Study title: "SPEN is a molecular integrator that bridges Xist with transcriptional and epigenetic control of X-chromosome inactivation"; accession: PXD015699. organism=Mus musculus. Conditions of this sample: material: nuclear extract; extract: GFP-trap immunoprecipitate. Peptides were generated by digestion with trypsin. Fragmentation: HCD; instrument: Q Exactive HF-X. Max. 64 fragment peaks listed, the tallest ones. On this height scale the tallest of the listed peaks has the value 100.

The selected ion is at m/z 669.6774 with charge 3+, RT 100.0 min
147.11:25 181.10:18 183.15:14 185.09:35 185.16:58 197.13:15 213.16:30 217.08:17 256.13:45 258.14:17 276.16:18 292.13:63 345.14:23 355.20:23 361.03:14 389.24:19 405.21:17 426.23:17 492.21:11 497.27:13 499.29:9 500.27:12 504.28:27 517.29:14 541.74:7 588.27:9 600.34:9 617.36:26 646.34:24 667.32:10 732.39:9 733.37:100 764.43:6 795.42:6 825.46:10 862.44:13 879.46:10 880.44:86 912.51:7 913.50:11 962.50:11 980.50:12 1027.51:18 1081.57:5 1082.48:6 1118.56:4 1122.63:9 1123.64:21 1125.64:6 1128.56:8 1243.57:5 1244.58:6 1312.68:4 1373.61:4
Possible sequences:
1. LVYQIFDTFFSEQIEK	0.99
Mods: none; Molecular formula: C96H139N19O28; Mass error: +3.3 ppm; Share of listed intensity explained: 69%; Bonds covered: 13 of 15; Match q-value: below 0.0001; Protein's organism: Mus musculus; Precursor neutral mass: 2006.010 Da
Labelled peaks: y1 = 147.11 | a2 = 185.16 | b2 = 213.16 | int(DT) = 217.08 | y2-H2O = 258.14 | y2 = 276.16 | int(YQ) = 292.13 | int(SEQ) = 345.14 | y3 = 389.24 | int(YQI) = 405.21 | int(FSEQ) = 492.21 | y4-H2O = 499.29 | y4-NH3 = 500.27 | b4 = 504.28 | y4 = 517.29 | b5-NH3 = 600.34 | b5 = 617.36 | y5 = 646.34 | y6 = 733.37 | b6 = 764.43 | b7-NH3 = 862.44 | b7 = 879.46 | y7 = 880.44 | b8-H2O = 962.50 | b8 = 980.50 | y8 = 1027.51 | y9 = 1128.56 | y10 = 1243.57 | y10 iso1 = 1244.58 | y11-NH3 = 1373.61